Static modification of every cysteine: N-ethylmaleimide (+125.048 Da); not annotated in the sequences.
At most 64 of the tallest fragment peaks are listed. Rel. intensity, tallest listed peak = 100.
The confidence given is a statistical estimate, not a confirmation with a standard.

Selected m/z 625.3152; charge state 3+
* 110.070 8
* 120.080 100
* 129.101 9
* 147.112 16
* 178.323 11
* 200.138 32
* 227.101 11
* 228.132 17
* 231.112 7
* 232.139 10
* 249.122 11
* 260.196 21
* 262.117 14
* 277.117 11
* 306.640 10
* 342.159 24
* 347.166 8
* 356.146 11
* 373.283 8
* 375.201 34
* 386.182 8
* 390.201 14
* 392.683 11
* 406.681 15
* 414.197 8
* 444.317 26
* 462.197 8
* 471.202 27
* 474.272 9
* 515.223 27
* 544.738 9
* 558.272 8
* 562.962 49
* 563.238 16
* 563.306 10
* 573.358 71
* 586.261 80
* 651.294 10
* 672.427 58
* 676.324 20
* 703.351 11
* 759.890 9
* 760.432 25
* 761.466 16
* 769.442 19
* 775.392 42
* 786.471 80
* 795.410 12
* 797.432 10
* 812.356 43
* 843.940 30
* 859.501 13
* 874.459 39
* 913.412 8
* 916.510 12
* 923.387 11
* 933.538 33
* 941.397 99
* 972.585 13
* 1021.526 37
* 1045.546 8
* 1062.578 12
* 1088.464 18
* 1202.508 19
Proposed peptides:
- TFHEAPEEFNVEALIK (0.99)
PTMs: none; Chemical formula: C86H128N20O27; Theoretical neutral mass: 1872.9258 Da; Precursor mass error: -1.1 ppm; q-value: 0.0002; Measured neutral mass: 1872.924 Da; Order not fixed by the main ion series: T1-F2
Fragment assignments: y1 at 147.112, y2 at 260.196, y3 at 373.283, y4 at 444.317, y5 at 573.358, y6 at 672.427, y7 at 786.471, y8 at 933.538, y9 at 1062.578, b2 at 249.122, b3 at 386.182, b4 at 515.223, b5 at 586.261, b6++ at 342.159, b7 at 812.356, b7++ at 406.681, b8 at 941.397, b8++ at 471.202, b9 at 1088.464, b9++ at 544.738, b10 at 1202.508, b11++ at 651.294, y1-H2O at 129.101, y7-NH3 at 769.442, y8-NH3 at 916.510, y9-NH3 at 1045.546, b2-H2O at 231.112, b8-H2O at 923.387, b8-H2O++ at 462.197, int PE at 227.101, int FN at 262.117, int EF at 277.117, int PEE at 356.146, int NVEA at 414.197, H immonium at 110.070, F immonium at 120.080

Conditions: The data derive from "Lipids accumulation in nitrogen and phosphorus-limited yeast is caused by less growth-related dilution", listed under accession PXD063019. Species listed for the study: Yarrowia lipolytica and Rhodotorula toruloides. Sample conditions: strain: IFO0880; material: cells; method: label-free data-dependent acquisition, Orbitrap Fusion Lumos. The sample was digested using trypsin. Acquired with HCD fragmentation.